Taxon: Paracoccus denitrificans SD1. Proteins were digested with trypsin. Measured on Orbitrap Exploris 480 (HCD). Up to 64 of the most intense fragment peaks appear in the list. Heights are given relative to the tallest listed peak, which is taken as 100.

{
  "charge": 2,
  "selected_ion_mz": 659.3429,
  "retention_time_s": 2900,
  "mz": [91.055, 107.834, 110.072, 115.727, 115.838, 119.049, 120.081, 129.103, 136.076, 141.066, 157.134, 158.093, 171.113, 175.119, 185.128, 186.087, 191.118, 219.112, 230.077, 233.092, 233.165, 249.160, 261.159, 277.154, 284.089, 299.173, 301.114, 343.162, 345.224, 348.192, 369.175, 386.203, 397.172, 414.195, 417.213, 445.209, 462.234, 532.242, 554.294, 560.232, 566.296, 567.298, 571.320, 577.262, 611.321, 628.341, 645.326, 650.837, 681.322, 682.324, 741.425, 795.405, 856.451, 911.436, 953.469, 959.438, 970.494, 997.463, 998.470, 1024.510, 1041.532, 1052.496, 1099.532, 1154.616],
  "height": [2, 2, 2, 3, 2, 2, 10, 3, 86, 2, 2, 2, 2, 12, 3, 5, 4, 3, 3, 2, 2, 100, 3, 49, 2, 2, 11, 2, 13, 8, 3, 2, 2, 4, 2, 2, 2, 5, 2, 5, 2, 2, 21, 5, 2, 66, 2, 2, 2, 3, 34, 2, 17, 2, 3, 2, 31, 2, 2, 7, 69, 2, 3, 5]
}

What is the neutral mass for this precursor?
That works out to 1316.671 Da: (m/z − 1.00728) × 2.

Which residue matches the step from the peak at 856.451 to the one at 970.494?
The step is 114.043; asparagine (N) has residue mass 114.043 and matches it.

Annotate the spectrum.
y1 at 175.119; y3 at 345.224; y5 at 571.320; y6 at 628.341; y7 at 741.425; y8 at 856.451; y9 at 970.494; y10 at 1041.532; y11 at 1154.616; b2 at 277.154; b3 at 348.192; b4 at 462.234; b5 at 577.262; y1-NH3 at 158.093; y5-NH3 at 554.294; y9-NH3 at 953.469; y10-NH3 at 1024.510; b4-NH3 at 445.209; b5-NH3 at 560.232; a2 at 249.160; internal LA-CO at 157.134; internal LG at 171.113; internal LA at 185.128; internal AN at 186.087; internal ND at 230.077; internal LAN at 299.173; internal AND at 301.114; internal NDL at 343.162; internal LAND at 414.195; immonium Y at 136.076

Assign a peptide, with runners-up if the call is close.
YLANDLGPEGIR - very high

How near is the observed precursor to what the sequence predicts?
The computed m/z is 659.3435; the error is therefore -0.9 ppm.

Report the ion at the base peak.
The peak at m/z 249.160 is a2: the first 2 residues (YL), charge 1+, minus CO.

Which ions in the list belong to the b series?
b2, b3, b4 and b5.

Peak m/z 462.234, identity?
The ion at m/z 462.234 is b4, corresponding to the first 4 residues (YLAN), charge 1+.